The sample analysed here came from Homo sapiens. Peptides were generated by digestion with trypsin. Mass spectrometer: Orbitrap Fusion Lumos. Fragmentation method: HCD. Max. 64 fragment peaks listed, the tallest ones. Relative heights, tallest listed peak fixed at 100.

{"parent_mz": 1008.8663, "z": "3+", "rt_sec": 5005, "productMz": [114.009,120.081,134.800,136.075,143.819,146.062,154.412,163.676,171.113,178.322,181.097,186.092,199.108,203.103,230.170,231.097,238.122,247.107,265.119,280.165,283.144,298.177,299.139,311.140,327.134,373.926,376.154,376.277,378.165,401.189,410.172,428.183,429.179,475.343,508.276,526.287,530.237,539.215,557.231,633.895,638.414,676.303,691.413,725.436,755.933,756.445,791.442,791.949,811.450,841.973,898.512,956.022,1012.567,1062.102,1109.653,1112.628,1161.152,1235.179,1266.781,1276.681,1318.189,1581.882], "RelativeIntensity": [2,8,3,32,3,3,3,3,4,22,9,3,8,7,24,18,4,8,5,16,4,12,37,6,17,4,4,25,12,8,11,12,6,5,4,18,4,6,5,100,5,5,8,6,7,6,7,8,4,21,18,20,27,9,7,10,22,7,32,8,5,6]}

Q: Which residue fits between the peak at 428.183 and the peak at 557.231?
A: The residue matching the gap of 129.048 is glutamate (E), residue mass 129.043.

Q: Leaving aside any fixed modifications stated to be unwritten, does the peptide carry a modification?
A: Yes, the peptide has a TMT 6/10/11-plex tag on K18 and a TMT 6/10/11-plex tag on K22.

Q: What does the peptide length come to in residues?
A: Residue count: 22.

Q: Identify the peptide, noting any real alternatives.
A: YYTEFPTVLDITAEDPSK(+229.16)SYVK(+229.16) [secure, 99%]

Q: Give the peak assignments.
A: y7++ = 633.895, a2+ = 299.139, immonium Y = 136.075, y7+ = 1266.781, y14++ = 1012.567, y1+ = 376.277, intact tag = 230.170, y17++ = 1161.152, y11++ = 841.973, y13++ = 956.022, int PTVLD = 526.287, y12++ = 898.512, int TE = 231.097, b2+ = 327.134, int PTV-H2O = 280.165, b3+ = 428.183, int TEF = 378.165, int PTV = 298.177, b3-H2O+ = 410.172, y16++ = 1112.628, int PT-H2O = 181.097, y15++ = 1062.102, int YT-H2O = 247.107, immonium F = 120.081, y8++ = 691.413, y10++ iso1 = 791.949, int PT = 199.108, y9++ = 755.933, int TE-CO = 203.103, y10++ = 791.442, b4-H2O+ = 539.215, y10+ = 1581.882, y4+ = 725.436, int YT = 265.119, b4+ = 557.231, y3+ = 638.414, y2+ = 475.343, int PT-CO = 171.113

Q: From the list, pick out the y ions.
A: y1, y2, y3, y4, y7, y8, y9, y10, y11, y12, y13, y14, y15, y16 and y17.

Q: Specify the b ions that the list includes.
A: b2, b3 and b4.

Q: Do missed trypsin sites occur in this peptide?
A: Yes; the enzyme missed 1, after K18.